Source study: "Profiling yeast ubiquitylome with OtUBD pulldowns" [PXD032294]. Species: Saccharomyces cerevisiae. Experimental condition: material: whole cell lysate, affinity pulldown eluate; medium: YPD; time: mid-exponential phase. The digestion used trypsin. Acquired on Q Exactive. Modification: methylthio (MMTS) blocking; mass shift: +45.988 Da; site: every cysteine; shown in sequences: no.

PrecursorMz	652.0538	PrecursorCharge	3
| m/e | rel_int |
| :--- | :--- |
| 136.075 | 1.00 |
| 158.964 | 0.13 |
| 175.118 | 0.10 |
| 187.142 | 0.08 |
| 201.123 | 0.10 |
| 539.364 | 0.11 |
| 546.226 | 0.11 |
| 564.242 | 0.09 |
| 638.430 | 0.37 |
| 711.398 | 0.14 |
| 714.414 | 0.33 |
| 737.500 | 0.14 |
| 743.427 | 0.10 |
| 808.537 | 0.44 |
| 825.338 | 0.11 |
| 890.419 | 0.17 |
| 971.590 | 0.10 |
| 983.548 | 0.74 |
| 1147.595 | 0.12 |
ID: RIAVVVVAYPATPLIESR
ID confidence: 0.90
Theoretical neutral mass: 1953.1411 Da; Error: -0.8 ppm; Matched intensity: 72%; Bonds covered: 7 of 17; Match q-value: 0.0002; Species: Saccharomyces cerevisiae; Residues whose order the peaks leave open: R1-V5, P10-T12, P13-S17
Ions assigned: 136.075 -> imm(Y); 983.548 -> y9; 808.537 -> b8; 638.430 -> b6; 714.414 -> y6; 737.500 -> b7; 539.364 -> b5; 175.118 -> y1